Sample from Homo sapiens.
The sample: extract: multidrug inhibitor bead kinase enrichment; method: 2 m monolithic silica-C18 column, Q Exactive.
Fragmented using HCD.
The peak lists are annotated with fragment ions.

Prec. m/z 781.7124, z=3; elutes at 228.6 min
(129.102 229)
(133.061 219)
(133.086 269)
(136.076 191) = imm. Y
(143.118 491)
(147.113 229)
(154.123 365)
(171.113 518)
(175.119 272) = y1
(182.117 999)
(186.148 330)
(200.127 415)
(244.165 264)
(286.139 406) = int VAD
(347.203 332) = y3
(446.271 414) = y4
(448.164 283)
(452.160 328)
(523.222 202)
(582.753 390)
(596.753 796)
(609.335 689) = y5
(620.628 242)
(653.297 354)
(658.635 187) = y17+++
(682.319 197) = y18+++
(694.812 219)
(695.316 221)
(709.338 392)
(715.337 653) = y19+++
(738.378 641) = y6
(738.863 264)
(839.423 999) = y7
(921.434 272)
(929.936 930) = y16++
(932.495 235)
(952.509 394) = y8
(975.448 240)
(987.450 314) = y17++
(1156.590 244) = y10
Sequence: [Carbamyl]-RVADPDHDHTGFLTEYVATR
Certainty: 90%
Modifications: carbamylation on the N-terminus; Elemental formula: C101H151N31O34; Monoisotopic mass: 2342.1040 Da; Mass error: +4.9 ppm; From protein: Mitogen-activated protein kinase 1 (MAPK1, P28482); Protein's organism: Homo sapiens; Order not shown by the fragments: P5-T10, G11-F12, A18-T19